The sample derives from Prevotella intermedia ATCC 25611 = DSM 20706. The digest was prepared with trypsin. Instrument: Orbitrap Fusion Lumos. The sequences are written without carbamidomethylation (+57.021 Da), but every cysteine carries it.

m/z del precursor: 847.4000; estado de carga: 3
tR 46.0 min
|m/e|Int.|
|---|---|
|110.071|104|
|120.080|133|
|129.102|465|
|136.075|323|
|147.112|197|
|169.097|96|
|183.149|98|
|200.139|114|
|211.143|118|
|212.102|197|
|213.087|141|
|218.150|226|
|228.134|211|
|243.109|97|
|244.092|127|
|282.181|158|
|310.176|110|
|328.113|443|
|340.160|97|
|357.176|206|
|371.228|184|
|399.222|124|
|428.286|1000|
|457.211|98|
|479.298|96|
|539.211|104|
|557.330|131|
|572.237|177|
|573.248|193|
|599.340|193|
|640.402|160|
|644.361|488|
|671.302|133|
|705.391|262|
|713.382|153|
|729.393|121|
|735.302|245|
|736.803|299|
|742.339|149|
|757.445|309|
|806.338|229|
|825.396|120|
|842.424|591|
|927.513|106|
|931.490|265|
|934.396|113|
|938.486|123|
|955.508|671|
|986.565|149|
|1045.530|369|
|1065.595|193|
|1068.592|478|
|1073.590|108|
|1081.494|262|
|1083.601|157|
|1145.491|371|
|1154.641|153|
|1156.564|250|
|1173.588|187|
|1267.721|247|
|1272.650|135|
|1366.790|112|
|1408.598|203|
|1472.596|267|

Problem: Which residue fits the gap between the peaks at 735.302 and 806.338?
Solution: The observed gap, 71.036, agrees with the residue mass of alanine (A), 71.037.

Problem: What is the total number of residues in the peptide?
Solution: A total of 21 residues.

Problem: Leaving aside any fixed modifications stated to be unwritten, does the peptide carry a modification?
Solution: Yes. Mods: oxidation on M19.

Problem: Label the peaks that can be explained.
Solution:
* 147.112 = y1
* 310.176 = y2
* 457.211 = y3
* 572.237 = y4
* 735.302 = y5
* 806.338 = y6
* 934.396 = y7
* 1145.491 = y9
* 573.248 = y9^2
* 1472.596 = y12
* 736.803 = y12^2
* 599.340 = b5
* 713.382 = b6
* 842.424 = b7
* 955.508 = b8
* 1068.592 = b9
* 129.102 = y1-H2O
* 671.302 = y5-CH4SO
* 742.339 = y6-CH4SO
* 1081.494 = y9-CH4SO
* 1408.598 = y12-CH4SO
* 825.396 = b7-NH3
* 938.486 = b8-NH3
* 927.513 = a8
* 328.113 = internal PDD
* 340.160 = internal PNQ
* 357.176 = internal LNE
* 539.211 = internal PDDPN
* 136.075 = imm. Y

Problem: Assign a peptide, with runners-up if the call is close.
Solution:
  KEDLLNEIIPDDPNQAYDM[+15.9949]YK (prob. 99%)